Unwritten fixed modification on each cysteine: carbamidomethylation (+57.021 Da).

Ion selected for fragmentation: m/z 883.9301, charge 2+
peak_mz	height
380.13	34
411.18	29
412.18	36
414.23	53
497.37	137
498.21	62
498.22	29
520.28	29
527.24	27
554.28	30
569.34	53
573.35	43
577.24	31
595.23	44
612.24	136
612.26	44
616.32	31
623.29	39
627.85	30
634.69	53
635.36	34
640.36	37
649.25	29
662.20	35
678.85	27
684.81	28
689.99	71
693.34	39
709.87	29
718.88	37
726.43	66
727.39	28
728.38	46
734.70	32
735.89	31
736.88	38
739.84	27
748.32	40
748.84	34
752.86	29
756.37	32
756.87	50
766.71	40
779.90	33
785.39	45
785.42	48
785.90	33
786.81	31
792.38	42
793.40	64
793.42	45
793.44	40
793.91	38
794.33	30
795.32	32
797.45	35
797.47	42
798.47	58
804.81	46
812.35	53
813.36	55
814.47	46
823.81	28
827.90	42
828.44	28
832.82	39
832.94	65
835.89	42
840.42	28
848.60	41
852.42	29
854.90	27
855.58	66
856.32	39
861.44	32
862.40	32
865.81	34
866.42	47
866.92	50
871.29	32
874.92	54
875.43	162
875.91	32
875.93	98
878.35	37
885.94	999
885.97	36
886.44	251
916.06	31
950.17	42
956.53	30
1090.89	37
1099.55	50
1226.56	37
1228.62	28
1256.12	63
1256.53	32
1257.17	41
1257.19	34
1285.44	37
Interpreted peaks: 411.18: y3, 498.21: y4, 612.24: y5, 812.35: y7, 497.37: b5, 726.43: b8, 797.47: b9, 595.23: y5-NH3, 795.32: y7-NH3, 727.39: b8 isotope
Proposed sequence: IAAKIGGDAGTSLNSNDY (prob. 0.99)
Modified residues: none
Elemental formula: C74H119N21O29
Theoretical neutral mass: 1765.8483 Da
Share of listed intensity explained: 11%
Cleavages seen: 7 of 17
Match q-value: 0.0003
From protein: Far upstream element-binding protein 1 (FUBP1, Q96AE4)
Residues: 41-58
Organism: Homo sapiens
Neutral mass: 1765.846 Da
Cleavage: one end was not made by the enzyme
Residues the ladder does not order: I1-I5, G6-D8, G10-T11, S12-L13, N16-Y18

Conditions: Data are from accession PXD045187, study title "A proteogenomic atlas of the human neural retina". The sample was sourced from Homo sapiens. Sample details: material: neural retina; clinical group: healthy (no visual impairment). The digest was prepared with chymotrypsin. Mass spectrometer: timsTOF Pro 2. Fragment masses are of low resolution, good to about 0.5 m/z.